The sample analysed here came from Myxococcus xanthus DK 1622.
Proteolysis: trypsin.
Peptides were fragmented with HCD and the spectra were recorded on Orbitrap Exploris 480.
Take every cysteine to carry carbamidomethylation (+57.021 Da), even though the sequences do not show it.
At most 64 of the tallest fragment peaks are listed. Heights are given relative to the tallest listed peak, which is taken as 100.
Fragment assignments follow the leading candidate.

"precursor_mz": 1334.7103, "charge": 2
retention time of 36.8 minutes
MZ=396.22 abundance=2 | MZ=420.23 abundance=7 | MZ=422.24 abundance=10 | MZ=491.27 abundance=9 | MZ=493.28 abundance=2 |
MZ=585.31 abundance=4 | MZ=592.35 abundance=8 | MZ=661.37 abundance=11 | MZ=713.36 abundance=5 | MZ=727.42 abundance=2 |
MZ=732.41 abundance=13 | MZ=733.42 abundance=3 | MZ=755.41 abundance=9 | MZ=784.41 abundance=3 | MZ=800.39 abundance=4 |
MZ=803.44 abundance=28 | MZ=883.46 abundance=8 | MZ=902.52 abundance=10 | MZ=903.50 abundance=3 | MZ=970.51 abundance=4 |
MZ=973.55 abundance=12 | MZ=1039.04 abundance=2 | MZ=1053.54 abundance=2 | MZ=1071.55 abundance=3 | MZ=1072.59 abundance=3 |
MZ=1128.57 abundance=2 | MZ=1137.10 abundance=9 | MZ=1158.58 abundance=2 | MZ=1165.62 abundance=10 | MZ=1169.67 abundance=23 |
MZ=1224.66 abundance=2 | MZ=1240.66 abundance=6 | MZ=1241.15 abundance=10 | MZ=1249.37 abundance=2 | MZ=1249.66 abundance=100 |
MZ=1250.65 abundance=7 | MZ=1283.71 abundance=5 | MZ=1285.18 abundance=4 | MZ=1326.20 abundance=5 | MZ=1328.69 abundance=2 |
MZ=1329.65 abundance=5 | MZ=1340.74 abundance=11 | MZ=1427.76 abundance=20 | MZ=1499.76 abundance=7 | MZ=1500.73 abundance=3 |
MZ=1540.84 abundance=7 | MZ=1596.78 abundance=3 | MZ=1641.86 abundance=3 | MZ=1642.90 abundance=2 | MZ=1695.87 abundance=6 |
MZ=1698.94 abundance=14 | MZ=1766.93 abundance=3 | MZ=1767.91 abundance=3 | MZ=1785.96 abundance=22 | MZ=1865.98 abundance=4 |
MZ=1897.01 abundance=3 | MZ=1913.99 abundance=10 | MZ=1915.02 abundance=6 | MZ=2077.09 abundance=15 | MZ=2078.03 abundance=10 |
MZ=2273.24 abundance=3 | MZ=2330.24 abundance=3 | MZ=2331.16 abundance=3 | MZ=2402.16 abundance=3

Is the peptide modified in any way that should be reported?
No, nothing to report.

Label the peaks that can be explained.
420.23 -> y3 +CLK; 491.27 -> y4 +A; 661.37 -> y6 +GL; 732.41 -> y7 +A; 803.44 -> y8 +A; 902.52 -> y9 +V; 973.55 -> y10 +A; 1169.67 -> y12 +PV; 1283.71 -> y13 +N; 1340.74 -> y14 +G; 1427.76 -> y15 +S; 1540.84 -> y16 +L; 1698.94 -> y18 +GT; 1785.96 -> y19 +S; 1913.99 -> y20 +Q; 2077.09 -> y21 +Y; 1039.04 -> y21²⁺; 2273.24 -> y23 +PV; 1137.10 -> y23²⁺; 2330.24 -> y24 +G; 1165.62 -> y24²⁺; 1249.66 -> y26²⁺ +PA; 1285.18 -> y27²⁺ +A; 396.22 -> b5; 493.28 -> b6 +P; 592.35 -> b7 +V; 755.41 -> b8 +Y; 883.46 -> b9 +Q; 970.51 -> b10 +S; 1128.57 -> b12 +GT; 1328.69 -> b14 +LS; 1499.76 -> b16 +GN; 1596.78 -> b17 +P; 1695.87 -> b18 +V; 1766.93 -> b19 +A; 1865.98 -> b20 +V; 1897.01 -> y20-NH3; 1240.66 -> y26-H2O²⁺; 1241.15 -> y26-NH3²⁺; 727.42 -> a8; 1326.20 -> precursor-NH3²⁺; 422.24 -> int(PAGPV)

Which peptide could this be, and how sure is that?
VAPAGPVYQSGTLSGNPVAVAAGLACLK, confident, 98%

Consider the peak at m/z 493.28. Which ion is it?
m/z 493.28 is labelled b6, which refers to the first 6 residues (VAPAGP), charge 1+.

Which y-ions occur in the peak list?
y3, y4, y6, y7, y8, y9, y10, y12, y13, y14, y15, y16, y18, y19, y20, y21, y23, y24, y26 and y27.

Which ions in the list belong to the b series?
b5, b6, b7, b8, b9, b10, b12, b14, b16, b17, b18, b19 and b20.